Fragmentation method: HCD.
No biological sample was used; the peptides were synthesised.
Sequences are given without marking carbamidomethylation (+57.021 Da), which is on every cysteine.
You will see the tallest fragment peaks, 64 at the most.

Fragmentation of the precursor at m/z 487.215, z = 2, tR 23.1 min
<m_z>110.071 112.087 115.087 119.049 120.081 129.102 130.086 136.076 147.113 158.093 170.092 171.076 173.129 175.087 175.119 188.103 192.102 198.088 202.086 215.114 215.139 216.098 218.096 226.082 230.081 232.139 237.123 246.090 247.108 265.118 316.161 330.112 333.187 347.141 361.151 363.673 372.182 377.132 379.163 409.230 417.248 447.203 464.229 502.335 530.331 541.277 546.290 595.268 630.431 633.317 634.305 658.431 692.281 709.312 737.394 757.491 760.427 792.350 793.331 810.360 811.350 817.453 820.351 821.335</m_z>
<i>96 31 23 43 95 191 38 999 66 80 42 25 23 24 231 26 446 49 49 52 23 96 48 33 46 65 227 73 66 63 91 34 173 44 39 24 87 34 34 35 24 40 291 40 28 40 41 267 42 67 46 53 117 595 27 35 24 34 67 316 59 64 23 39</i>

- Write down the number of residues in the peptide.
  8 residues.

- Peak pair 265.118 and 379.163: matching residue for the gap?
  A residue mass of 114.043, that of asparagine (N), matches the observed gap of 114.045.

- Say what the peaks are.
    175.12 y1 +R
  232.14 y2 +G
  333.19 y3 +T
  464.23 y4 +M
  595.27 y5 +M
  709.31 y6 +N
  810.36 y7 +T
  265.12 b2 +YT
  379.16 b3 +N
  158.09 y1-NH3
  215.11 y2-NH3
  316.16 y3-NH3
  447.20 y4-NH3
  692.28 y6-NH3
  792.35 y7-H2O
  793.33 y7-NH3
  247.11 b2-H2O
  361.15 b3-H2O
  237.12 a2
  188.10 internal TN-CO
  198.09 internal TN-H2O
  216.10 internal TN
  218.10 internal NM-CO
  246.09 internal NM
  347.14 internal TNM
  377.13 internal NMM
  112.09 immonium R-NH3
  136.08 immonium Y

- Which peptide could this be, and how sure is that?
  YTNMMTGR - 0.99

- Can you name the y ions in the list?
  y1, y2, y3, y4, y5, y6 and y7.